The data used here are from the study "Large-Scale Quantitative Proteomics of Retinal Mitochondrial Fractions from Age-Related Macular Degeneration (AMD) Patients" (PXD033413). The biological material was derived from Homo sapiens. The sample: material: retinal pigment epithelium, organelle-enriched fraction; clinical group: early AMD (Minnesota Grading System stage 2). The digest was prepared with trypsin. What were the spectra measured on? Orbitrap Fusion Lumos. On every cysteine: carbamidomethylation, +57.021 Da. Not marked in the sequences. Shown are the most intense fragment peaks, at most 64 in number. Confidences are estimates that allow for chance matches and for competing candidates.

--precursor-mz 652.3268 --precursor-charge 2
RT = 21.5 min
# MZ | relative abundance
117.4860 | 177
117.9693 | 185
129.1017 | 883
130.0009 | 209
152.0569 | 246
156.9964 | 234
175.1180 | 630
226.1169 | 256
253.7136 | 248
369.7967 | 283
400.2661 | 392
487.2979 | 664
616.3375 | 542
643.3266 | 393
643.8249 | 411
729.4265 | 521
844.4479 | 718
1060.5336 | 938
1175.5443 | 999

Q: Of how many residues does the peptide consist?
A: 11 residues.

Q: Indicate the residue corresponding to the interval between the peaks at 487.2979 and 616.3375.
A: The distance between the peaks is 129.0396, which fits the residue mass of glutamate (E), 129.0426.

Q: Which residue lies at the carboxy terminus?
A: R, arginine.

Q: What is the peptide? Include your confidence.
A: KDTDDIESPKR 99%

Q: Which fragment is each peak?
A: y_1 175.1180, y_3 400.2661, y_4 487.2979, y_5 616.3375, y_6 729.4265, y_7 844.4479, y_9 1060.5336, y_10 1175.5443, b_2-H2O 226.1169, precursor-H2O²⁺ 643.3266, precursor-H2O²⁺ isotope 643.8249

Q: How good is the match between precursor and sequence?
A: The expected m/z is 652.3281, making the error -1.9 ppm.

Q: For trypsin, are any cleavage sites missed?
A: 2 missed: after K1 and K10.